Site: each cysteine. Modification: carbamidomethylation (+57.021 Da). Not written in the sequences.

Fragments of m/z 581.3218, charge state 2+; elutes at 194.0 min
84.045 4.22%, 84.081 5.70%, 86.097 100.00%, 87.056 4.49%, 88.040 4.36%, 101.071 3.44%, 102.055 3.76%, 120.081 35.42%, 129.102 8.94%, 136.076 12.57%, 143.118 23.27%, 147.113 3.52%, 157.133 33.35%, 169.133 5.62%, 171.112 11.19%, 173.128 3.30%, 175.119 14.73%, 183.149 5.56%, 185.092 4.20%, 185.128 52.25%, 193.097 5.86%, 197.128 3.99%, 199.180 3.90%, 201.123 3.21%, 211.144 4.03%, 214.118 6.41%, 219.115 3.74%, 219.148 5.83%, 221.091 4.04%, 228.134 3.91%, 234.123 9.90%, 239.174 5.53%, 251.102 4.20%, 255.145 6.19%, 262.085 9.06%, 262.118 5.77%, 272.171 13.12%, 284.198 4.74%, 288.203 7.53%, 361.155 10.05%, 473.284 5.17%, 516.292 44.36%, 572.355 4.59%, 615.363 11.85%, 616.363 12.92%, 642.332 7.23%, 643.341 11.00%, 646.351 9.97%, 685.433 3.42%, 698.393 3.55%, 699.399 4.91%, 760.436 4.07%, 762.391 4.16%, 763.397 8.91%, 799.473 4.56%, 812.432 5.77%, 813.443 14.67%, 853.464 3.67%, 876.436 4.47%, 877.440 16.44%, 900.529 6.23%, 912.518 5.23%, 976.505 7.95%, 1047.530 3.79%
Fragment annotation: {"imm. L/I": 86.097, "a1": 87.056, "imm. F": 120.081, "y1": 175.119, "a2": 234.123, "b2": 262.118, "internal-LVA": 284.198, "y2": 288.203, "y4": 473.284, "y5": 572.355, "y6": 685.433, "y7": 799.473, "y8": 900.529}
Suggested sequence: NFTNLVANIR
Confidence in the match: 99%
Other contenders: -
Modified residues: none; Monoisotopic mass: 1160.6302 Da; Error: -1.0 ppm; Cleavages seen: 7 of 9; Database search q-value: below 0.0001

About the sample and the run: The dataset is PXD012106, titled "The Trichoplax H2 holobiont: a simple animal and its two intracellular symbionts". The sample analysed here came from Trichoplax sp. H2. Conditions of this sample: material: whole animals. Enzymatic digestion was performed using trypsin. Note that the data were acquired on Q Exactive with HCD fragmentation.